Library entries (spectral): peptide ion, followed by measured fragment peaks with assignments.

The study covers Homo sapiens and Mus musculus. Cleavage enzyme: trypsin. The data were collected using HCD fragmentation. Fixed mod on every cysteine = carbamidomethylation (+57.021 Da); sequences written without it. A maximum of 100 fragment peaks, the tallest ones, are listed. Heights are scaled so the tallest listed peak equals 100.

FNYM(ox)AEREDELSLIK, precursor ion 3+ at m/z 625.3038
110.07 7
120.08 100 imm. F
129.07 3
129.10 12 y1-H2O
130.09 10 y1-NH3
131.08 2
136.08 10 imm. Y
143.12 6
147.11 18 y1
157.13 6
159.08 2
165.10 2
171.11 3
173.13 2 internal LS-CO
175.09 2
175.12 5
185.13 4
199.18 11 internal LI-CO
201.12 2 internal LS
213.09 2
215.14 2 internal EL-CO
217.10 12
227.18 4 internal LI
230.08 2
233.16 2
234.12 3 a2
240.10 2
243.13 2 internal EL
245.09 6 b2-NH3
260.20 9 y2
262.12 14 b2
270.11 2
321.68 2
373.28 2 y3
380.16 3
417.25 2
460.31 2 y4
463.20 2
483.24 2
483.58 2
516.93 2
549.27 2
551.81 2 y9^2+
577.29 2
591.54 2
591.80 3
598.30 3
607.30 2
614.27 2
616.33 4 y10^2+
616.82 4
642.36 7
651.85 12 y11^2+
668.78 2
693.37 6 y12-CH4SO^2+
694.35 3
702.44 2 y6
714.38 3
714.85 3
715.34 3
724.37 3
724.86 5
725.36 12 y12^2+
756.36 3
761.30 2
769.38 5
774.90 14 y13-CH4SO^2+
788.06 2
788.38 10
788.86 3
793.39 2
798.39 2 y13-NH3^2+
806.90 16 y13^2+
811.89 3
812.89 3
822.08 5
831.92 9 y14-CH4SO^2+
836.43 2
836.91 2
837.41 7
845.40 2
850.38 2
855.41 3
856.39 3
863.92 13 y14^2+
869.40 8
892.95 3
893.45 5
942.98 3
943.48 4
975.45 2
976.44 2
1112.52 3
1222.52 2
1240.53 2
1353.60 3
1354.57 3
1403.67 2
1466.66 2
1467.65 2
Chance of being right: 99%

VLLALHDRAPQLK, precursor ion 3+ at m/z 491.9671
110.07 36 imm. H
115.09 3
120.08 40
129.10 33 y1-H2O
130.09 20 y1-NH3
132.10 8
136.08 71
141.10 3
143.12 4
147.11 28 y1
157.13 8
159.09 3
173.13 42
175.12 7
185.13 7
185.16 82 a2
199.18 10
201.12 9
207.11 68
213.16 32 b2
226.12 3
227.18 7
235.11 8
246.18 6
248.12 5
249.10 9
258.15 5
260.20 8 y2
266.13 3
279.10 3
298.21 3 internal LLA
333.69 5
347.69 9
350.14 5
373.12 5
378.14 4
409.72 7
419.88 6
445.23 8
466.26 3
482.77 23 y8^2+
485.30 5 y4
487.78 7
500.23 3
501.78 18
504.20 5
529.74 3
530.23 3
533.30 11
539.32 21 y9^2+
543.27 3
557.30 10
558.32 13
563.32 4
564.79 3
566.31 3 y10-NH3^2+
573.80 10
574.83 46 y10^2+
585.28 4
591.29 4
603.28 5
614.86 5
616.35 6
620.30 4
622.86 5 y11-NH3^2+
623.35 3
628.82 12
629.32 17
629.82 4
631.37 100 y11^2+
634.36 13
638.31 3
646.39 6
664.34 3
670.31 5
680.36 4
687.38 4
687.92 29 y12^2+
694.36 9
712.45 6 y6
722.33 4
733.42 8
749.39 56
754.35 3
777.45 6
818.41 3
827.47 10 y7
880.49 8
881.46 4
889.47 5
890.49 3
912.45 6
964.54 16
965.53 4
974.54 4
1002.55 14
1009.54 10
1077.62 3 y9
1115.63 6
1148.66 4 y10
Chance of being right: 99%